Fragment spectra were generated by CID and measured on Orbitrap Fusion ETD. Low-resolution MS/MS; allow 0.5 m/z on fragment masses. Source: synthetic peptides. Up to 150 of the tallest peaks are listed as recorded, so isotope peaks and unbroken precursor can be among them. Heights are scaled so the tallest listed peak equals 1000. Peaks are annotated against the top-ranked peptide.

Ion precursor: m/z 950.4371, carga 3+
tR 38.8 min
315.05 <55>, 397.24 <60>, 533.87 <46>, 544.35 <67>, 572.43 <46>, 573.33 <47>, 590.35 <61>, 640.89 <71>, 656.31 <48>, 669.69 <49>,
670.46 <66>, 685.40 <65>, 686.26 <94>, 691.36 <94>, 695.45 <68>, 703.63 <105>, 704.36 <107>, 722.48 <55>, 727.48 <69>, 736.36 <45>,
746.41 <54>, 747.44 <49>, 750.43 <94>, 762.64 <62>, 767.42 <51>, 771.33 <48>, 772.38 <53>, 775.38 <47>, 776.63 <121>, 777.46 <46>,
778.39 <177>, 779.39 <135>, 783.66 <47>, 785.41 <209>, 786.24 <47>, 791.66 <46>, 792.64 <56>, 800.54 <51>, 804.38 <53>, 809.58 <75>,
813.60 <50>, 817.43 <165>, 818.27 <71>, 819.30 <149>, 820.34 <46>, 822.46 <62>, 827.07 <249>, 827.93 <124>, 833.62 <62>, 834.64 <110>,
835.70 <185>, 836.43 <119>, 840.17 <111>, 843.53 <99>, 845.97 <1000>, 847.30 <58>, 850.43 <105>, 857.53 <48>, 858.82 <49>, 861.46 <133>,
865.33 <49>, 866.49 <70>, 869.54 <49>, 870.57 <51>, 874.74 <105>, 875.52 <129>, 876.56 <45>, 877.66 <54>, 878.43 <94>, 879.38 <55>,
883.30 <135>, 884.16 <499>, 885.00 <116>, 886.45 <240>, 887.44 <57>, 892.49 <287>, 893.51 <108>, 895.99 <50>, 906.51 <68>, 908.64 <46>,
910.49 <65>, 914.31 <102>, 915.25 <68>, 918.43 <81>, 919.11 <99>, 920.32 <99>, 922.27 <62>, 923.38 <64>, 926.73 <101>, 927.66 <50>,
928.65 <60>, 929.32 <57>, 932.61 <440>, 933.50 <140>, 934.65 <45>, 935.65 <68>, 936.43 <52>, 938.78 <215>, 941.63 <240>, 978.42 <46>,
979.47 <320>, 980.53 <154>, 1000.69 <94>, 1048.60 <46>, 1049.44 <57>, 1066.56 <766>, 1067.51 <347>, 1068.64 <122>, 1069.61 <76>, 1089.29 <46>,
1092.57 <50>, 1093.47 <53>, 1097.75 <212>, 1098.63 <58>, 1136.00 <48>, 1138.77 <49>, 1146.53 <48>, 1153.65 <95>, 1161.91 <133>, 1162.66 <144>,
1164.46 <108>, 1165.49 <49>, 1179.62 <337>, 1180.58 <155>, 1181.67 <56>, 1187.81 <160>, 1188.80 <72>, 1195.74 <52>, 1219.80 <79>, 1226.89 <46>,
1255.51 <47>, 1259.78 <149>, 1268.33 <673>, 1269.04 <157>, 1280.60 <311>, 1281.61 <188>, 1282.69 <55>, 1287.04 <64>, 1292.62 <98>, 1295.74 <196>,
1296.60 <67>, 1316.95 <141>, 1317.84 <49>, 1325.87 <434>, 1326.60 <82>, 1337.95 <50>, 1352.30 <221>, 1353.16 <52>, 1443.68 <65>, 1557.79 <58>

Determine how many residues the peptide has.
Peptide length = 25 residues.

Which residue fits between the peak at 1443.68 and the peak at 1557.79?
The interval measures 114.11 and matches asparagine (N), residue mass 114.04.

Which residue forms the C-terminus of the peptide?
K (lysine).

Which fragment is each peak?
[(315.05, "b3"), (397.24, "y3"), (544.35, "y4"), (656.31, "b6"), (691.36, "y5"), (722.48, "y12(2+)"), (778.39, "y6"), (785.41, "b14(2+)"), (827.07, "b15-18(2+)"), (835.70, "b15(2+)"), (843.53, "y14(2+)"), (845.97, "y22(3+)"), (850.43, "b8"), (884.16, "y23(3+)"), (892.49, "y7"), (893.51, "y7 13C"), (979.47, "y8"), (980.53, "y8 13C"), (1000.69, "y17(2+)"), (1066.56, "y9"), (1067.51, "y9 13C"), (1097.75, "y19(2+)"), (1153.65, "b21(2+)"), (1161.91, "y20(2+)"), (1164.46, "b11"), (1165.49, "b11 13C"), (1179.62, "y10"), (1180.58, "y10 13C"), (1268.33, "y22(2+)"), (1280.60, "y11"), (1281.61, "y11 13C"), (1292.62, "b12"), (1295.74, "b23(2+)"), (1325.87, "y23(2+)"), (1352.30, "b24(2+)"), (1443.68, "y12"), (1557.79, "y13")]

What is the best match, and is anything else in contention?
AQDPDEGHNSIQNYTISSNSFFHIK (very likely, 90%)

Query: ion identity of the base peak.
What appears at m/z 845.97 is y22(3+), namely the last 22 residues (PDEGHNSIQNYTISSNSFFHIK), charge 3+.

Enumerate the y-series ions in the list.
y3, y4, y5, y6, y7, y8, y9, y10, y11, y12, y13, y14, y17, y19, y20, y22 and y23.